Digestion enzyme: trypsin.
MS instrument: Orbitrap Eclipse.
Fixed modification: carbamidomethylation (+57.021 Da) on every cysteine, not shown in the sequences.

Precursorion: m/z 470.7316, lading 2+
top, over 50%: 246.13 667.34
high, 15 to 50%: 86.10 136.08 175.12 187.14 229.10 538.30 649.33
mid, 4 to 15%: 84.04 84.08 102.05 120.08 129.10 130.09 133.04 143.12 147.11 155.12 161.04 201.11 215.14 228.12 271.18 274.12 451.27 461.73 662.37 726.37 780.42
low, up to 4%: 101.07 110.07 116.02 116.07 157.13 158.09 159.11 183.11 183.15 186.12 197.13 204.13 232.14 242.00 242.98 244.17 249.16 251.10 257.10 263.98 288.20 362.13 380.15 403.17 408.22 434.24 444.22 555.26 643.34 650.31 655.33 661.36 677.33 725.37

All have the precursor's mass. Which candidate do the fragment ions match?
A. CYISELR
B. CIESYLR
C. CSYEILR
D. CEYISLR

B. Count the b and y ions that match: 3 for A, 8 for B, 3 for C and 3 for D.

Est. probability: 0.99
Peak identities: 84.04 [Imm-E-18]; 86.10 [Imm-L/I]; 102.05 [Imm-E]; 133.04 [a1]; 136.08 [Imm-Y]; 158.09 [y1-17]; 175.12 [y1]; 246.13 [a2]; 251.10 [internal SY]; 271.18 [y2-17]; 274.12 [b2]; 288.20 [y2]; 362.13 [internal ESY-18]; 380.15 [internal ESY]; 403.17 [b3]; 434.24 [y3-17]; 451.27 [y3]; 461.73 [parent-18^2]; 538.30 [y4]; 649.33 [y5-18]; 650.31 [y5-17]; 667.34 [y5]; 780.42 [y6]